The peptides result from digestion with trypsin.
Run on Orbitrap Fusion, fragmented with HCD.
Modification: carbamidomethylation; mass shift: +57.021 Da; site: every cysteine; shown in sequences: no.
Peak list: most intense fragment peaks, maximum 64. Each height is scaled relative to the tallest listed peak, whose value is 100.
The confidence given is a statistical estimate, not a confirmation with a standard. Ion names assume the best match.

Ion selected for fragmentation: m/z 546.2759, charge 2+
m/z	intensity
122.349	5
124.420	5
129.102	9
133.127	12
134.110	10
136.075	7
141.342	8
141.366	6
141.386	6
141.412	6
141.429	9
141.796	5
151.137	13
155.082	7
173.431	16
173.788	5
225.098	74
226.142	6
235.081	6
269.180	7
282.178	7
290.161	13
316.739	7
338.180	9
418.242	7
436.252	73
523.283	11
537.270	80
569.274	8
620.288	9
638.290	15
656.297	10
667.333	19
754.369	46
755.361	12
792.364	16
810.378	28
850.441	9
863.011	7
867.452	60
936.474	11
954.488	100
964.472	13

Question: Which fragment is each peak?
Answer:
- y1-H2O, 133.127
- y1-NH3, 134.110
- y1, 151.137
- int(PG), 155.082
- b2, 225.098
- y2, 282.178
- b3, 338.180
- y4-H2O, 418.242
- y4, 436.252
- y5, 523.283
- parent-H2O²⁺, 537.270
- b6, 569.274
- b7-H2O, 638.290
- b7, 656.297
- y7, 667.333
- y8, 754.369
- b9-H2O, 792.364
- b9, 810.378
- y9, 867.452
- y10-H2O, 936.474
- y10, 954.488

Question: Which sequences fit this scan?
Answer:
1. HSLSGSSPGMK(+4.03): 99%